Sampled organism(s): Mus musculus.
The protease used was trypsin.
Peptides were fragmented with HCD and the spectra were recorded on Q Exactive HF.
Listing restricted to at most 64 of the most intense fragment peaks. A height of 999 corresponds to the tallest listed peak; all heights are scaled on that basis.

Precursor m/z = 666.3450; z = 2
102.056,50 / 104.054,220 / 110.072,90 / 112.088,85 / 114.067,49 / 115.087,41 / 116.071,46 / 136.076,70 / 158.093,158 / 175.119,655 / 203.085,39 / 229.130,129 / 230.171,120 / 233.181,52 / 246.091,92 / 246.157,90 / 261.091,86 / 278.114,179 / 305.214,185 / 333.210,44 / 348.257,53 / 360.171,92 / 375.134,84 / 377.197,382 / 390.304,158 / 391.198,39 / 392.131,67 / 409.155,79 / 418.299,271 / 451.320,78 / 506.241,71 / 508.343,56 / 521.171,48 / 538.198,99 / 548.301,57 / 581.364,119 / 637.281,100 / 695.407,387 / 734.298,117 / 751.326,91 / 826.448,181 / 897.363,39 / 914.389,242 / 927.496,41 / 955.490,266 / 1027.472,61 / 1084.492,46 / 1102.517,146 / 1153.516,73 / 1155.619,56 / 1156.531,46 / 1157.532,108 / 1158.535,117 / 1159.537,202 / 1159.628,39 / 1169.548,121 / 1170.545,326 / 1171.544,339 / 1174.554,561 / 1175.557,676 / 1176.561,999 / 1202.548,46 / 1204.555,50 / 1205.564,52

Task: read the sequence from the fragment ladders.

The precursor is at m/z 666.3450, its charge is 2+, and its neutral mass is 1330.675 Da.

The y series is read from the C-terminus and starts from water plus a proton (19.018):
y1 175.119: +156.101 = R
y2 246.157: +71.038 = A
y3 377.197: +131.040 = M
y4 506.241: +129.044 = E
y5 637.281: +131.040 = M
y6 751.326: +114.045 = N
y7 914.389: +163.063 = Y
Remainder from the last y ion to MH+: 417.29 = L/I with the terminal +304.21

Reading from the N-terminal end, the b series starts at a proton (1.007):
b1 418.299: +417.292 = L/I with the terminal +304.21
b2 581.364: +163.065 = Y
b3 695.407: +114.043 = N
b4 826.448: +131.041 = M
b5 955.490: +129.042 = E
What is left from the last b ion to MH+ less water: 358.18 = an unresolved gap

The match is [TMTpro]-IYNMEMAR (calculated mass 1330.670 Da). These steps cannot tell L from I.

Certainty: 99%
Annotation: 102.056 imm(E), 104.054 imm(M), 112.088 imm(R-NH3), 136.076 imm(Y), 158.093 y1-NH3, 175.119 y1, 229.130 y2-NH3, 246.157 y2, 305.214 intact tag, 360.171 y3-NH3, 375.134 NME internal, 377.197 y3, 390.304 a1, 392.131 MEM internal, 409.155 YNM internal, 418.299 b1, 506.241 y4, 538.198 YNME internal, 581.364 b2, 637.281 y5, 695.407 b3, 734.298 y6-NH3, 751.326 y6, 826.448 b4, 897.363 y7-NH3, 914.389 y7, 927.496 a5, 955.490 b5